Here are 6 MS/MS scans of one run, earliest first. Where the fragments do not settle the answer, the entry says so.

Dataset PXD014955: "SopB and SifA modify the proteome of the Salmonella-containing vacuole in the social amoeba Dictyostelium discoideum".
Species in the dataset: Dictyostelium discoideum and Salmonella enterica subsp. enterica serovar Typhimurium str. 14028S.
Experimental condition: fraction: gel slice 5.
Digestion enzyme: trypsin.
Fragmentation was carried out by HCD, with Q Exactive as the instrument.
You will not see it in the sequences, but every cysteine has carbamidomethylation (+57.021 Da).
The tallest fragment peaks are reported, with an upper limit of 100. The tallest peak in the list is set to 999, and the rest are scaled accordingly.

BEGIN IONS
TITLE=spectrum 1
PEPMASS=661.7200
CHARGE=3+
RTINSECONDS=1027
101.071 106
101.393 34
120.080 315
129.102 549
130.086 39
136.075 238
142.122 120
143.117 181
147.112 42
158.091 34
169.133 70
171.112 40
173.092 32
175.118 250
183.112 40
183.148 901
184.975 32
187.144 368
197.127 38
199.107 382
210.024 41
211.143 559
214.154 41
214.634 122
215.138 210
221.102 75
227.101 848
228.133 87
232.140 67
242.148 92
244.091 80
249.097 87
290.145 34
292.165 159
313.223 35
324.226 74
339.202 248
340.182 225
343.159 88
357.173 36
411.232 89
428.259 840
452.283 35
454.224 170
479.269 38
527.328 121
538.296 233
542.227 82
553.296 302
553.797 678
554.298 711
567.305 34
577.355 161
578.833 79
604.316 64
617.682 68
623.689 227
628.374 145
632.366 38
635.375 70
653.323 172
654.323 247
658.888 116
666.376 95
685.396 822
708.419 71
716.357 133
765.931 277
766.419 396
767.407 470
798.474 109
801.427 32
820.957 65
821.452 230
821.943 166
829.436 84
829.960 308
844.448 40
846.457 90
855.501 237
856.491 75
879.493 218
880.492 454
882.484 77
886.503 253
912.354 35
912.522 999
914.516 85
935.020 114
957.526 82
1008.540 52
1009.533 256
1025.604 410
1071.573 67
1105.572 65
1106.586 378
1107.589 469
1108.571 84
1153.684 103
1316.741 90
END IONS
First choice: IPLQDVYKIGGIGTVPVGR with an M+1 precursor (confidence 0.99)
Molecular formula: C91H152N24O25; Share of listed intensity explained: 55%
Explained peaks: y10 = 912.522; a2 = 183.148; y4 = 428.259; y7 = 685.396; internal PLQDV 13C = 554.298; b2 = 211.143; y11 = 1025.604; y16^2 = 829.960; internal PLQDV = 553.296; y15^2 = 765.931; y17^2 = 886.503; y1 = 175.118; internal PLQ = 339.202; Y immonium = 136.075; y9 = 855.501; y16-NH3^2 = 821.452; y18^3 = 623.689; internal IG-CO = 143.117; internal PLQD = 454.224; y12^2 = 577.355; internal YK = 292.165; y6 = 628.374; internal PLQDVY = 716.357; y4^2 = 214.634; y5 = 527.328; y13^2 = 658.888; y18^2 = 935.020; y8 = 798.474; Q immonium = 101.071; y12 = 1153.684; b6 = 666.376; internal LQ = 242.148; y4-NH3 = 411.232; internal QDV = 343.159; internal IGG = 228.133; b7 = 829.436; b8 = 957.526; internal QD = 244.091; b3 = 324.226; y14^2 = 708.419; internal VP-CO = 169.133; y2 = 232.140; y16-H2O^2 = 820.957; internal LQ-CO = 214.154; internal IG = 171.112; internal VP = 197.127; b8^2 = 479.269; internal LQD = 357.173; b4 = 452.283; b5 = 567.305; y1-NH3 = 158.091

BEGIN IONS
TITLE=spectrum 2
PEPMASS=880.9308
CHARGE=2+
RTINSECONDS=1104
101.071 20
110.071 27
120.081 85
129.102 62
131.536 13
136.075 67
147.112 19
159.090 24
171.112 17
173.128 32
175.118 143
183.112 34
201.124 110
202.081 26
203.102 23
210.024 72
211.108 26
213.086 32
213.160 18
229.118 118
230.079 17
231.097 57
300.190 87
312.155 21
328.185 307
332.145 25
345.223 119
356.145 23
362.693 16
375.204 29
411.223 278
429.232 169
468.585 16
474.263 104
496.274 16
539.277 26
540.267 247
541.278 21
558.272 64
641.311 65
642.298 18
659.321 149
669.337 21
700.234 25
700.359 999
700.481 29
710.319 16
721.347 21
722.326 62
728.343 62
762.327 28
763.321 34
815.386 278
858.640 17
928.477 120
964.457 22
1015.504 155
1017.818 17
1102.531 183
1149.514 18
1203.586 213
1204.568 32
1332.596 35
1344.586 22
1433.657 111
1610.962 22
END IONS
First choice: [Formyl]-SLVTETSSLDPEEGIR (confidence 0.80); else S[Formyl]LVTETSSLDPEEGIR (confidence 0.10)
Species: Dictyostelium discoideum
Explained peaks (best match): y6 = 700.359; b3 = 328.185; b4-H2O = 411.223; y7 = 815.386; b5-H2O = 540.267; y11 = 1203.586; y10 = 1102.531; b4 = 429.232; y9 = 1015.504; b6 = 659.321; y1 = 175.118; y8 = 928.477; y3 = 345.223; b2 = 229.118; y13 = 1433.657; a2 = 201.124; y4 = 474.263; a3 = 300.190; b6-H2O = 641.311; b5 = 558.272; b7-H2O = 728.343; internal TE = 231.097; internal DP = 213.086; b2-H2O = 211.108; internal TET = 332.145; internal PEE = 356.145; internal TE-CO = 203.102; internal LV = 213.160; internal GI = 171.112

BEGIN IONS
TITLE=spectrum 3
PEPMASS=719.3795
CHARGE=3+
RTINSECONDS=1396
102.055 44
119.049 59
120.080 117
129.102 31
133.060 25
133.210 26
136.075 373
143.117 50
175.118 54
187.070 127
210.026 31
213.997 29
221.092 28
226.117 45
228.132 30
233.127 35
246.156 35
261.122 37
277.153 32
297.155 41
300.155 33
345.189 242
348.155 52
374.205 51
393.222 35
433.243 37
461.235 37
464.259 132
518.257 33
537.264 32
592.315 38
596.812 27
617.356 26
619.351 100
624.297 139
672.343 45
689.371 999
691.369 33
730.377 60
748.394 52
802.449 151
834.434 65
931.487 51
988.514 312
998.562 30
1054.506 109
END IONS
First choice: SPYIYPLYGLGELPQAFAR with an M+1 precursor (confidence 0.99)
Molecular formula: C104H151N23O27; Share of listed intensity explained: 85%; Species: Dictyostelium discoideum
Explained peaks: y6 = 689.371; Y immonium = 136.075; y9 = 988.514; y6^2 = 345.189; y7 = 802.449; b5 = 624.297; y4 = 464.259; internal GE = 187.070; F immonium = 120.080; b9 = 1054.506; b7 = 834.434; y1 = 175.118; b3 = 348.155; internal PYI = 374.205; y8 = 931.487; y6-NH3 = 672.343; internal PQ = 226.117; E immonium = 102.055; internal PQA = 297.155; y5 = 592.315; internal PY = 261.122; b4 = 461.235; a4 = 433.243; internal PY-CO = 233.127; y2 = 246.156; y3 = 393.222; internal LGE = 300.155; internal YI = 277.153; internal PYIY = 537.264; internal GLG = 228.132; internal YG = 221.092

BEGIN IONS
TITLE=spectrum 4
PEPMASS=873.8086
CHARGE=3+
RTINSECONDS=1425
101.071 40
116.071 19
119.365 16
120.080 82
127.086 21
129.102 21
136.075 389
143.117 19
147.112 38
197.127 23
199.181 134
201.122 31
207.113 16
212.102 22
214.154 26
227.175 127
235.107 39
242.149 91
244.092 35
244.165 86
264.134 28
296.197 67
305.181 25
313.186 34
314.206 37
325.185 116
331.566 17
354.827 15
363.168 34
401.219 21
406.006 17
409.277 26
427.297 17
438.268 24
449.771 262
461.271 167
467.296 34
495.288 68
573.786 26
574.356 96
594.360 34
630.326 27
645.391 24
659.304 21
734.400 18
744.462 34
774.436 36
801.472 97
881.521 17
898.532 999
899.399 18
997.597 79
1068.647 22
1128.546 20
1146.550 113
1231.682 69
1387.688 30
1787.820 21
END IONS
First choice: IISLFAEENELQYAVPGGLIGVGTK with an M+1 precursor (confidence 0.99)
Molecular formula: C120H192N28O37; Share of listed intensity explained: 88%; Species: Dictyostelium discoideum
Explained peaks: y10 = 898.532; Y immonium = 136.075; y10^2 = 449.771; y5 = 461.271; a2 = 199.181; b2 = 227.175; internal AVPG = 325.185; b10 = 1146.550; y9 = 801.472; b5 = 574.356; internal LQ = 242.149; F immonium = 120.080; y11 = 997.597; y13 = 1231.682; internal PGGLIG = 495.288; b3-H2O = 296.197; Q immonium = 101.071; internal YA = 235.107; y1 = 147.112; b3 = 314.206; b7 = 774.436; internal EN = 244.092; y8 = 744.462; internal IS = 201.122; b12 = 1387.688; internal LQ-CO = 214.154; b4-H2O = 409.277; y3 = 305.181; internal PGGLI = 438.268; b6 = 645.391; internal VP = 197.127; y12 = 1068.647; internal PGG = 212.102; y1-H2O = 129.102; b10-H2O = 1128.546; y2-NH3^2 = 116.071; y10-NH3 = 881.521; b4 = 427.297; internal YA-CO = 207.113

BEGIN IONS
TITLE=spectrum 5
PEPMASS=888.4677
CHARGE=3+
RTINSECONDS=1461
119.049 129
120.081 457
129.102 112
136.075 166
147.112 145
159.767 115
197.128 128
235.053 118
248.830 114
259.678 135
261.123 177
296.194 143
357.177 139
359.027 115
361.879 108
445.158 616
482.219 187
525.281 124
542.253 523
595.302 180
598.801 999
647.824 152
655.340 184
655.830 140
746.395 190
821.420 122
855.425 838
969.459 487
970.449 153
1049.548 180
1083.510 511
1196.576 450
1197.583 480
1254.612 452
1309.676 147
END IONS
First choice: IDQLLHESLM[Oxidation]LVTALNPYIGYDK with an M+1 precursor (confidence 0.90)
Molecular formula: C121H192N28O37S; Share of listed intensity explained: 60%; Species: Dictyostelium discoideum
Explained peaks: b10^2 = 598.801; y7 = 855.425; y8 = 969.459; b10 13C = 1197.583; y11 = 1254.612; b10 = 1196.576; b13-H2O^2 = 746.395; y4 = 482.219; b11^2 = 655.340; y5 = 595.302; b9 = 1049.548; internal LM[Oxidation] = 261.123; Y immonium = 136.075; b11 = 1309.676; y1 = 147.112; b3 = 357.177; b9^2 = 525.281; y1-H2O = 129.102

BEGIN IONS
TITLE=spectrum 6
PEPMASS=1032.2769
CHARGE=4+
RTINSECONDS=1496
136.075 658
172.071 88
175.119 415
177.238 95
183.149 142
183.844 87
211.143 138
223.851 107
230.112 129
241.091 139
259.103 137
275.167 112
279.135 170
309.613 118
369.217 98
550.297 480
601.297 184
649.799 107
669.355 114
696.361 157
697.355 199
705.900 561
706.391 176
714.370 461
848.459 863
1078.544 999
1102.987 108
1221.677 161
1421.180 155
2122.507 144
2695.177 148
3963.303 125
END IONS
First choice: NGSITQIPILTM[Oxidation]PNDDITHPIPDLTGYITEGQIFIDR with an M+1 precursor (confidence 0.55)
Explained peaks: y9 = 1078.544; y7 = 848.459; Y immonium = 136.075; y4 = 550.297; b7 = 714.370; y1 = 175.119; b7-NH3 = 697.355; b6 = 601.297; b12-CH4SO = 1221.677; b7-H2O = 696.361; internal IP-CO = 183.149; b3-H2O = 241.091; internal IP = 211.143; b3 = 259.103; internal TQ = 230.112; b2 = 172.071